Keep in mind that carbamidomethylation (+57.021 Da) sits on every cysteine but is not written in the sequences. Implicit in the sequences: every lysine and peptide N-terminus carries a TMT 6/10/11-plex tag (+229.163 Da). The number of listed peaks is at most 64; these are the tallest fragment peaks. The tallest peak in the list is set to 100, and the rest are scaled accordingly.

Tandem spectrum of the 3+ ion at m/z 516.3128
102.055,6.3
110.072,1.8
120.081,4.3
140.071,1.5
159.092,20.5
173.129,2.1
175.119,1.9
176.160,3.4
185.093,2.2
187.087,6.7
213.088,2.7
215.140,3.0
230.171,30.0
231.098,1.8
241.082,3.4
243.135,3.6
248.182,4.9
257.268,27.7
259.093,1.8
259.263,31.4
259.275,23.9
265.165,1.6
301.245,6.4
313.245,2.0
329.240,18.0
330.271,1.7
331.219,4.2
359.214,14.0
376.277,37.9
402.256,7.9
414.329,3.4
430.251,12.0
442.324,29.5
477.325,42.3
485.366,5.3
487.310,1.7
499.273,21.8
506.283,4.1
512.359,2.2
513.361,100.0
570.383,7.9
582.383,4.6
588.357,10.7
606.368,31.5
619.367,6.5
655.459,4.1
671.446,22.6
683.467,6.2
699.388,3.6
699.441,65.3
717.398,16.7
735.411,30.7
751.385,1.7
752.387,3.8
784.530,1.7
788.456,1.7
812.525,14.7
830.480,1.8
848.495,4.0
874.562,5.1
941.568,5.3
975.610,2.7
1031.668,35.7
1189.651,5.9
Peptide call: VIAWLEETK
Confidence: very high
PTMs: only the fixed ones; Error: -0.4 ppm; Intensity explained: 65%; Bonds covered: 8 of 8; Neutral mass: 1545.917 Da; Residues whose order the peaks leave open: none
Peak labels: {"376.277": "y1", "477.325": "y2", "606.368": "y3", "735.411": "y4", "848.495": "y5", "329.240": "b1", "442.324": "b2", "513.361": "b3", "699.441": "b4", "812.525": "b5", "941.568": "b6", "588.357": "y3-H2O", "717.398": "y4-H2O", "830.480": "y5-H2O", "301.245": "a1", "414.329": "a2", "485.366": "a3", "671.446": "a4", "784.530": "a5", "213.088": "internal-ET-H2O", "215.140": "internal-LE-CO", "231.098": "internal-ET", "241.082": "internal-EE-H2O", "243.135": "internal-LE", "259.093": "internal-EE", "102.055": "immonium E", "159.092": "immonium W", "230.171": "intact tag"}

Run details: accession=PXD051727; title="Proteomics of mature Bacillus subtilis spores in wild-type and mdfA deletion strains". Sample origin: Bacillus subtilis PY79. Sample details: strain: PY79; material: mature spores; extract: high pH reversed-phase peptide fraction; fraction: 5. The protease here was trypsin. Recorded on Orbitrap Fusion.